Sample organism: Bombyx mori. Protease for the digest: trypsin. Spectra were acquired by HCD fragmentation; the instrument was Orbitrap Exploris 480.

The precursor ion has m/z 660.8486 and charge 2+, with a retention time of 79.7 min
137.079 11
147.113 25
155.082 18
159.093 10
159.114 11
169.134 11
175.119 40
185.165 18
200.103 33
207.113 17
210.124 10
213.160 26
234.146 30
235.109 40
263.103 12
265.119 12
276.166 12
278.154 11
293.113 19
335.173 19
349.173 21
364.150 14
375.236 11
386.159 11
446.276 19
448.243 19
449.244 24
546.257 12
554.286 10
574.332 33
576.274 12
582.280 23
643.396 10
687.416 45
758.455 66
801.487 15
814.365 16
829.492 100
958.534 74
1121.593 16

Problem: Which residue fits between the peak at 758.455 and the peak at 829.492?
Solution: The difference is 71.037, which corresponds to alanine (A), residue mass 71.037.

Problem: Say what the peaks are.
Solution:
y1: 175.119
b3: 200.103
AY-CO internal: 207.113
AY internal: 235.109
YE-CO internal: 265.119
y2: 276.166
YE internal: 293.113
AYE internal: 364.150
y3: 375.236
y4: 446.276
y5: 574.332
y6: 687.416
y7: 758.455
y8: 829.492
y9: 958.534
y10: 1121.593

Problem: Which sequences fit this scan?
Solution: AGAYEAALQAVTR [near certain]

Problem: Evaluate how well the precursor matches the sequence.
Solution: Referenced to the computed m/z of 660.8490, the error is -0.5 ppm.